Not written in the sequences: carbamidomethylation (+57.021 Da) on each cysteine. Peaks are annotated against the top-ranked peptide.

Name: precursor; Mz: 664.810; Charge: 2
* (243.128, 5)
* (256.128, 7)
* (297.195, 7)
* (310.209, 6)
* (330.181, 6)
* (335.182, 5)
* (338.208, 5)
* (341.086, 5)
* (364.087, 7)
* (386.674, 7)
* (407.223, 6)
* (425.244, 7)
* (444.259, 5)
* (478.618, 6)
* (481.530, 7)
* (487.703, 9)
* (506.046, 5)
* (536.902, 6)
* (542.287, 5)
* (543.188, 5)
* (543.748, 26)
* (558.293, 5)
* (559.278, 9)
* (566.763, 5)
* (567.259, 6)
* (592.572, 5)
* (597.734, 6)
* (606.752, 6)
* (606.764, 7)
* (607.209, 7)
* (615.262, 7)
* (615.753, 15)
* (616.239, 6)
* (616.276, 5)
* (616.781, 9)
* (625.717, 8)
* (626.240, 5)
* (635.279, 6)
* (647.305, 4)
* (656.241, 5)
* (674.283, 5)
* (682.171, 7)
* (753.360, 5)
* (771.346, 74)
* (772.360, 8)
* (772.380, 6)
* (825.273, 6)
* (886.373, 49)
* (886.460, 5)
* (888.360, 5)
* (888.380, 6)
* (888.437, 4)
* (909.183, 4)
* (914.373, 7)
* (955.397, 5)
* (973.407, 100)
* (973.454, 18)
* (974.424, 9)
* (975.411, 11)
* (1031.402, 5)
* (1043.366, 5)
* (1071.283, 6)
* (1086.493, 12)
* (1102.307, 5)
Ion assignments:
mz,ion
771.346,y6
886.373,y7 +D
973.407,y8 +S
1086.493,y9 +I
543.748,y9++
338.208,b3-H2O
425.244,b4-H2O
Leading candidate: ELISDPY[+79.9663]GNLK
Probability correct: 99%
Other contenders: -
Intensity explained: 43%; Bonds covered: 4 of 10; From protein: ATP-dependent DNA helicase Q5 (RECQL5, O94762); Precursor neutral mass: 1327.605 Da; Order taken from the database: E1-L2, P6-K11

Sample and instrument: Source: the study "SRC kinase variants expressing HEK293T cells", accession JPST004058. The sample is from Homo sapiens. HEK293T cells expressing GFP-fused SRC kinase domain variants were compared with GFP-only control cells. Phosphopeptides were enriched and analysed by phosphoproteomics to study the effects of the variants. Conditions of this sample: strain: HEK293T; material: cell lysate; extract: TiO2 phosphopeptide enrichment. Proteins were proteolysed with trypsin.